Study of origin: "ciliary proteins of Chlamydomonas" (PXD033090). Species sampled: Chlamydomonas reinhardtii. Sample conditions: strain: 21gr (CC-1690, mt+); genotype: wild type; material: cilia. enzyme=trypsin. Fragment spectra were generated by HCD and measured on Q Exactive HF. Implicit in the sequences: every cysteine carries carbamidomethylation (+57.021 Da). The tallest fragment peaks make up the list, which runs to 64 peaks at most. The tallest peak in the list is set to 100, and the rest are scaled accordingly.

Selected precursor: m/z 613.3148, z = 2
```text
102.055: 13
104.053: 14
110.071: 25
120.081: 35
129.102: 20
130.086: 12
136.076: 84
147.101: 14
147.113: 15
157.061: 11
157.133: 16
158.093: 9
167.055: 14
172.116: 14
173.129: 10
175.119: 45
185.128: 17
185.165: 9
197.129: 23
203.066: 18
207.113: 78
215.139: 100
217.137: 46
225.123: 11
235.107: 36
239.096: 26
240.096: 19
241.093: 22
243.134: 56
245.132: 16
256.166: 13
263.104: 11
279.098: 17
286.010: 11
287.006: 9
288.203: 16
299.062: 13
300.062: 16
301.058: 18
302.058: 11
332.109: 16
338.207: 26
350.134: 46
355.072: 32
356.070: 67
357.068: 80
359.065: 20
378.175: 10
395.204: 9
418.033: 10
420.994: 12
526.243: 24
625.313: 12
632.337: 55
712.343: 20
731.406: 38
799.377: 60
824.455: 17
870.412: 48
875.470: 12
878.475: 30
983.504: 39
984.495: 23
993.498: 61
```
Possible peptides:
  EILASSVMYGR [99%]
Cleavages seen: 8 of 10
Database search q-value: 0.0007
Protein match: SAM domain-containing protein (CHLRE_01g004550v5, A0A2K3E531)
Position in protein: 1291-1301
Protein's organism: Chlamydomonas reinhardtii
Observed mass: 1224.615 Da
Residues whose order the peaks leave open: E1-I2, Y9-G10
Peaks accounted for: {"102.055": "a1", "104.053": "imm(M)", "136.076": "imm(Y)", "158.093": "y1-NH3", "175.119": "y1", "215.139": "a2", "225.123": "b2-H2O", "243.134": "b2", "338.207": "b3-H2O", "378.175": "y3-NH3", "395.204": "y3", "526.243": "y4", "625.313": "y5", "712.343": "y6", "799.377": "y7", "870.412": "y8", "983.504": "y9"}